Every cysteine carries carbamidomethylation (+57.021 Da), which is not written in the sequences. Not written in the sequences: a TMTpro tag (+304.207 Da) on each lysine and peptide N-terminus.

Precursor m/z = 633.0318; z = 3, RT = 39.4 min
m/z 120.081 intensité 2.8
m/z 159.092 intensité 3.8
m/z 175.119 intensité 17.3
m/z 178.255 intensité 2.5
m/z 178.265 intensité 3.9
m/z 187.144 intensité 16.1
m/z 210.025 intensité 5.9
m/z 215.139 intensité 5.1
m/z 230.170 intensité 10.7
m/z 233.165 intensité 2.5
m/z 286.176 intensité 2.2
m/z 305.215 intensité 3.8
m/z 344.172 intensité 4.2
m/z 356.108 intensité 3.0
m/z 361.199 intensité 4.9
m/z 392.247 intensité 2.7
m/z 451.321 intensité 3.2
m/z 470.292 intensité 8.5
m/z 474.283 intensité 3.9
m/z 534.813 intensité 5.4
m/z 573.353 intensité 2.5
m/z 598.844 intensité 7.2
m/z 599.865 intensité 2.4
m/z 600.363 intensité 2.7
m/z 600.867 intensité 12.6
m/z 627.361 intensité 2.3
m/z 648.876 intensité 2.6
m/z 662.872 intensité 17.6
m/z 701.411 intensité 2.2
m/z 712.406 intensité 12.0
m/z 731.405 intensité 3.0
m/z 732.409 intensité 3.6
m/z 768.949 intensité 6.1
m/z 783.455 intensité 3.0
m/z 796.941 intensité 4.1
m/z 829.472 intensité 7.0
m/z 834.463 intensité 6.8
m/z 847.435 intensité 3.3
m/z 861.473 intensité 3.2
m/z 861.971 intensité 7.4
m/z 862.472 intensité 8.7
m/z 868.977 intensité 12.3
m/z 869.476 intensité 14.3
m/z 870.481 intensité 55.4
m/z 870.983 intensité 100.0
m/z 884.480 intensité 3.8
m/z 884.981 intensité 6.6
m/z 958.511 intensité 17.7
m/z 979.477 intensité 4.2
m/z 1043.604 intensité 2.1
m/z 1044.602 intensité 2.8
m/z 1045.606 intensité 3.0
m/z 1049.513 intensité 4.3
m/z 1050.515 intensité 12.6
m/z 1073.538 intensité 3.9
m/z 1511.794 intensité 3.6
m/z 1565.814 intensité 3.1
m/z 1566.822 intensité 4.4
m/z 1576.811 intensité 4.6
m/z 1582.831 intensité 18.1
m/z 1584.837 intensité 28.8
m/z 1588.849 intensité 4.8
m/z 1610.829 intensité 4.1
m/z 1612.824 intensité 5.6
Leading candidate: SKDEQQVIWR
ID confidence: very strong
Competing matches: none found
Modified residues: only the fixed ones
Theoretical neutral mass: 1896.0714 Da
Error: +1.1 ppm
Matched intensity: 24%
Bond coverage: 9 of 9
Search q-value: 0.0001
Residues the ladder does not order: none
Fragment assignments: 159.09 [imm W]; 175.12 [y1]; 305.22 [cleaved tag]; 344.17 [y2-NH3]; 361.20 [y2]; 392.25 [b1]; 470.29 [b3++]; 474.28 [y3]; 534.81 [b4++]; 573.35 [y4]; 598.84 [b5++]; 627.36 [precursor-NH3+++]; 662.87 [b6++]; 701.41 [y5]; 712.41 [b7++]; 768.95 [b8++]; 829.47 [y6]; 958.51 [y7]; 1073.54 [y8]

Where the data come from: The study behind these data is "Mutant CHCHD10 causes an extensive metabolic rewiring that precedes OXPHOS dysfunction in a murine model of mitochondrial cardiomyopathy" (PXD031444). Sample: Mus musculus. Sample details: material: heart. The peptides come from proteins digested with trypsin. The instrument was Orbitrap Fusion Lumos, and the fragmentation method was HCD.